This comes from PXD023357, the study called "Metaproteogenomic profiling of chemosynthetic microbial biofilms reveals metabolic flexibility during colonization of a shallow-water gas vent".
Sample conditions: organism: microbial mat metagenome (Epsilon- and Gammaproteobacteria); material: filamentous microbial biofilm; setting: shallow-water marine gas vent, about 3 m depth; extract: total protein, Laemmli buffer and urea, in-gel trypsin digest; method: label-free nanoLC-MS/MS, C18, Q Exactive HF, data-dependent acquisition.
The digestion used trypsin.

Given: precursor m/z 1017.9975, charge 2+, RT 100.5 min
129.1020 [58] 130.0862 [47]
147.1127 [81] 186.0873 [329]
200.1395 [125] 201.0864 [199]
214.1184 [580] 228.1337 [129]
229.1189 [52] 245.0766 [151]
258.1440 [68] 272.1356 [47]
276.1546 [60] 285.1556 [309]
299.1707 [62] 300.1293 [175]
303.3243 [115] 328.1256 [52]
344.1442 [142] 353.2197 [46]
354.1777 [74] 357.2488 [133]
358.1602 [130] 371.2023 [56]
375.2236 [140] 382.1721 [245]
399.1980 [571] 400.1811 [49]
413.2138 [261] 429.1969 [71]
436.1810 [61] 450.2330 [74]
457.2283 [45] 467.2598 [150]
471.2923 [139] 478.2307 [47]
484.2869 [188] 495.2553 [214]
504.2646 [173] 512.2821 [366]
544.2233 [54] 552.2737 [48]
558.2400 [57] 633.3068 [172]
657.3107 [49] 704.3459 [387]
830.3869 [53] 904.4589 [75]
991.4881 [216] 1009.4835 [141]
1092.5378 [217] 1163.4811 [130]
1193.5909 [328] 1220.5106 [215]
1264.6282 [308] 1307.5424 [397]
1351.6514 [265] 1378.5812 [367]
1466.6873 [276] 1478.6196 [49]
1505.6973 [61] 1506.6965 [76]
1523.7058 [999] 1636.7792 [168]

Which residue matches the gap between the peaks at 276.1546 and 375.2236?
Peak-to-peak difference 99.0690; matches valine (V), residue mass 99.0684.

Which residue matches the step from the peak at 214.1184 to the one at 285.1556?
The gap comes to 71.0372. The residue that fits is alanine (A), residue mass 71.0371.

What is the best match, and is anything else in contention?
* VNANIGN(+0.98)SATTSSIAEEVEK: 99%

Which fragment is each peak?
y1-H2O 129.1020, y1-NH3 130.0862, y1 147.1127, internal-NA 186.0873, internal-NI-CO 200.1395, internal-AE 201.0864, b2 214.1184, internal-NI 228.1337, internal-EV 229.1189, y2-H2O 258.1440, y2 276.1546, b3 285.1556, internal-ANI 299.1707, internal-NAN 300.1293, internal-EEV 358.1602, a4 371.2023, y3 375.2236, b4-NH3 382.1721, b4 399.1980, internal-NIGN(+0.98) 400.1811, internal-NANI 413.2138, internal-AEEV 429.1969, a5 484.2869, b5-NH3 495.2553, y4 504.2646, b5 512.2821, b6-NH3 552.2737, y5 633.3068, y6 704.3459, y8 904.4589, y9 991.4881, prec-NH3++ 1009.4835, y10 1092.5378, y11 1193.5909, y12 1264.6282, y13 1351.6514, y14 1466.6873, y15-H2O 1505.6973, y15-NH3 1506.6965, y15 1523.7058, y16 1636.7792

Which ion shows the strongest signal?
The m/z 1523.7058 peak is y15, meaning the last 15 residues (GNSATTSSIAEEVEK), charge 1+.

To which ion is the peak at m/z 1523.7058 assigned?
For m/z 1523.7058, the assignment is y15: the last 15 residues (GNSATTSSIAEEVEK), charge 1+.

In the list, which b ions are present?
b2, b3, b4 and b5.